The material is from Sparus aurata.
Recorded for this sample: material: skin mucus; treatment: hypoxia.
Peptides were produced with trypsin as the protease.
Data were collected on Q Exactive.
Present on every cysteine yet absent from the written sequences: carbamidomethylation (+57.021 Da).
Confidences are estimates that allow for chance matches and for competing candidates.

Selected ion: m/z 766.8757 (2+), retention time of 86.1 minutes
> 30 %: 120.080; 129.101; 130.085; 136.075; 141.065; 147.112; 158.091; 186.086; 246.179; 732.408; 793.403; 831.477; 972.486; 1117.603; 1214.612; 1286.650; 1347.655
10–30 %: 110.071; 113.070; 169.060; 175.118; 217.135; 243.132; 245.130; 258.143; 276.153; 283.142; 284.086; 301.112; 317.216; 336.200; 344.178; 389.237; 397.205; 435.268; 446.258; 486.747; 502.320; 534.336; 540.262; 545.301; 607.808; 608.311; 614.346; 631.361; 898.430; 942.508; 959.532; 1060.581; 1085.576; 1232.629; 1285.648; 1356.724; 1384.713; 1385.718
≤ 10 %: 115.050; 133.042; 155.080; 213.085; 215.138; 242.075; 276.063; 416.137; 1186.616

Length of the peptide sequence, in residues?
It contains 14 residues.

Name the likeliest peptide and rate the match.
{"NADDGTQVTELLEK": "99%"}

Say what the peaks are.
* 129.101 = y1-H2O
* 130.085 = y1-NH3
* 147.112 = y1
* 158.091 = a2
* 169.060 = b2-NH3
* 186.086 = b2
* 215.138 = internal EL-CO
* 243.132 = internal EL
* 258.143 = y2-H2O
* 276.153 = y2
* 284.086 = b3-NH3
* 301.112 = b3
* 344.178 = internal TEL
* 389.237 = y3
* 416.137 = b4
* 502.320 = y4
* 607.808 = y11-H2O++
* 608.311 = y11-H2O++ isotope
* 631.361 = y5
* 732.408 = y6
* 831.477 = y7
* 942.508 = y8-NH3
* 959.532 = y8
* 1060.581 = y9
* 1117.603 = y10
* 1214.612 = y11-H2O
* 1232.629 = y11
* 1347.655 = y12
Likely also present: VVHVVTSEMDNYEPGVYTEK, 3+, precursor 766.03. Ions: b3 336.200, b4 435.268, b5 534.336, y4 540.262, y7 793.403